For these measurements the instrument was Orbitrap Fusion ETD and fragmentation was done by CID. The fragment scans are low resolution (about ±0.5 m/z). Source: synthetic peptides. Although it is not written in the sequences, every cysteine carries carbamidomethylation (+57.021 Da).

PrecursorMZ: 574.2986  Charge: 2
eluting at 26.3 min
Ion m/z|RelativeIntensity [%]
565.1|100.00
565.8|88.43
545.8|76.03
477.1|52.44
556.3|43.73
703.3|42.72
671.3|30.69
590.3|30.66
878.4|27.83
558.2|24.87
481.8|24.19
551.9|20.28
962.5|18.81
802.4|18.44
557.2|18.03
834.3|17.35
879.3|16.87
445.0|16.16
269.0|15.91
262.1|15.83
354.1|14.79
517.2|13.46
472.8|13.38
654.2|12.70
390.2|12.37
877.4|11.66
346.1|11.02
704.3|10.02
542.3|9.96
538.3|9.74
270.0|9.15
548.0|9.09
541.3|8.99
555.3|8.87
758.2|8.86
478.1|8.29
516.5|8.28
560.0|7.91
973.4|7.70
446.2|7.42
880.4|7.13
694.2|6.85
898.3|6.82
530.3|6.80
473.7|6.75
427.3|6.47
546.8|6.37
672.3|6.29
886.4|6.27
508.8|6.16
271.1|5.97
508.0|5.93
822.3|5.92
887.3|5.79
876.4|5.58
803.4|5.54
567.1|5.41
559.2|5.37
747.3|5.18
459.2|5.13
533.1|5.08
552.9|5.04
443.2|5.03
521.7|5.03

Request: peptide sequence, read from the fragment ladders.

The neutral mass is 1146.583 Da for the 2+ precursor at m/z 574.2986.

y ladder from the C-terminus, baseline water + proton = 19.018:
y2 262.1: +243.1 = perhaps D + K/Q, or E + N, or G + W, or R + S (order unknown)
y3 390.2: +128.1 = K/Q
y4 477.1: +86.9 = S
y5 590.3: +113.2 = L/I
y6 703.3: +113.0 = L/I
y7 802.4: +99.1 = V
y8 962.5: +160.1 = C(+57.02)
Delta (MH+ - last y): 185.1 = perhaps A + N, or G + K/Q (order unknown)

Starting from a proton (1.007), the b series reads from the N-terminus:
b 346.1: +345.1 = an unread stretch
b 445.0: +98.9 = V
b 558.2: +113.2 = L/I
b 671.3: +113.1 = L/I
b 758.2: +86.9 = S
b 886.4: +128.2 = K/Q
b 973.4: +87.0 = S
Last b ion to whole peptide (MH+, less water): 156.2 = R

Sequence with mass gaps: [185.1]CVLLS(K/Q)SR. Read L as L or I.

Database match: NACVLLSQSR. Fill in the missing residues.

Gap 185.1 -> NA (185.080)
Its calculated mass is 1146.582 Da, and the precursor gives 1146.583.

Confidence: 99%
Fragment ions: 262.1 y2, 390.2 y3, 477.1 y4, 590.3 y5, 703.3 y6, 802.4 y7, 962.5 y8, 481.8 y8^2, 517.2 y9^2, 346.1 b3, 445.0 b4, 558.2 b5, 671.3 b6, 758.2 b7, 886.4 b8, 973.4 b9, 459.2 y4-18, 654.2 b6-17, 530.3 a5, 565.1 precursor-18^2, 478.1 y4 iso1, 559.2 b5 iso1, 672.3 b6 iso1, 704.3 y6 iso1, 803.4 y7 iso1